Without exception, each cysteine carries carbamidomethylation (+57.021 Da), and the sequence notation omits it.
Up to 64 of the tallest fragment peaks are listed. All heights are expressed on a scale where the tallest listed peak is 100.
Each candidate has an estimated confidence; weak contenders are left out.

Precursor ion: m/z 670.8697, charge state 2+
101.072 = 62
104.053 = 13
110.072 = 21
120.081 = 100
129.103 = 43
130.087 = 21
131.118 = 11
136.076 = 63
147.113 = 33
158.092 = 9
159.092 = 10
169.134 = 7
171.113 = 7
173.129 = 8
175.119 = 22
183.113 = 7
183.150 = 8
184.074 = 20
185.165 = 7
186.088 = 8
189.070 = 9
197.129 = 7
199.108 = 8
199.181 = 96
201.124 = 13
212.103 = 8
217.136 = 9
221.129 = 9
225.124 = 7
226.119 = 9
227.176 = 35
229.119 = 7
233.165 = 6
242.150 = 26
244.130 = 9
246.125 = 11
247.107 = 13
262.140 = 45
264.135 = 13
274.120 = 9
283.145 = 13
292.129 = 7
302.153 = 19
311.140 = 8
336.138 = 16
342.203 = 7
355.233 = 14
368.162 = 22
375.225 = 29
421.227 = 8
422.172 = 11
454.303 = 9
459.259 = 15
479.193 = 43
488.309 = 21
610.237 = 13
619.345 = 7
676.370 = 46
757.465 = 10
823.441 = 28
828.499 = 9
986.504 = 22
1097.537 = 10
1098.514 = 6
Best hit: ILQYFGMLLDK [firm]
Mods: none | Chemical formula: C64H101N13O16S | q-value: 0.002 | Source protein: Clathrin heavy chain (NCU02510, Q7SHV2) | Cleavage: one end was not made by the enzyme | Order taken from the database: none
Ion assignments: {"101.07": "imm(Q)", "104.05": "imm(M)", "120.08": "imm(F)", "129.10": "y1-H2O", "130.09": "y1-NH3", "136.08": "imm(Y)", "147.11": "y1", "189.07": "internal GM", "199.18": "a2", "201.12": "internal LD-CO", "227.18": "b2", "229.12": "internal LD", "242.15": "internal LQ", "244.13": "y2-H2O", "262.14": "y2", "264.14": "internal QY-CO", "283.15": "internal YF-CO", "292.13": "internal QY", "302.15": "internal GML", "311.14": "internal YF", "336.14": "internal FGM", "342.20": "internal LLD", "355.23": "b3", "368.16": "internal YFG", "375.23": "y3", "488.31": "y4", "619.35": "y5", "676.37": "y6", "823.44": "y7", "986.50": "y8", "1097.54": "y9-NH3"}

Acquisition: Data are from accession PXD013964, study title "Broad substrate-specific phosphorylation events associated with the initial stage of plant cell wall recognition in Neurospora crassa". Sampled organism(s): Neurospora crassa. Sample conditions: strain: FGSC 2489; genotype: wild type; medium: Vogel's salts, pre-grown on 2% sucrose; treatment: D-galacturonic acid + L-rhamnose; dose: 1 mM each; time: 2 minute. The peptides come from proteins digested with trypsin. Mass spectrometer used: Q Exactive.